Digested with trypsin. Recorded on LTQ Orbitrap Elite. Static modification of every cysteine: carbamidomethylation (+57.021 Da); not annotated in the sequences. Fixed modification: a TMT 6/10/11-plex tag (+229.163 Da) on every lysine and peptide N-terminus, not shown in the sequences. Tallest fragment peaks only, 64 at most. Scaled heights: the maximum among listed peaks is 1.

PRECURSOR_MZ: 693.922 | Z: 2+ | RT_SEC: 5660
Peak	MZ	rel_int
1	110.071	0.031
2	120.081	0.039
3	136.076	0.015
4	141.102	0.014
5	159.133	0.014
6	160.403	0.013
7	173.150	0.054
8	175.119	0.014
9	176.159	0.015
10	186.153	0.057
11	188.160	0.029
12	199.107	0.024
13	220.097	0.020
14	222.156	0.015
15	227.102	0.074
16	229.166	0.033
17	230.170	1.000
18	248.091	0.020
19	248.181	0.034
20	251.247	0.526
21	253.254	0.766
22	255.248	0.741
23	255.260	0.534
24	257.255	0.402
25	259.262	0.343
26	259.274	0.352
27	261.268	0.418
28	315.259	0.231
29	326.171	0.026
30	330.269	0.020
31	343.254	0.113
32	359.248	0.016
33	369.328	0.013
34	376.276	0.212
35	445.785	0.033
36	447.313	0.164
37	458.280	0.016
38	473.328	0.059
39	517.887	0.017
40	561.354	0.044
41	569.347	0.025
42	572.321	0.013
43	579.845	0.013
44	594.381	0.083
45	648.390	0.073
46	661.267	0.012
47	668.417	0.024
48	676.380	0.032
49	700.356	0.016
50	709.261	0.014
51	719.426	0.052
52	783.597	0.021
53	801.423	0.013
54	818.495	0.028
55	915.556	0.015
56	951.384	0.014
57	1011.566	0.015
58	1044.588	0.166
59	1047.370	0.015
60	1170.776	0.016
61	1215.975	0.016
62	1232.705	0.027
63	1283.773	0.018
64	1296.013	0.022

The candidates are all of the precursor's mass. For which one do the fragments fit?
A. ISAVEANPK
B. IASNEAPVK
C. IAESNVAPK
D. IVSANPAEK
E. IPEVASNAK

Selected: E, IPEVASNAK.

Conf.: 99%
Identified fragments: 230.170 whole tag, 315.259 a1, 343.254 b1, 359.248 y1-NH3, 376.276 y1, 447.313 y2, 561.354 y3, 569.347 b3, 648.390 y4, 668.417 b4, 719.426 y5, 818.495 y6, 1011.566 b8, 1044.588 y8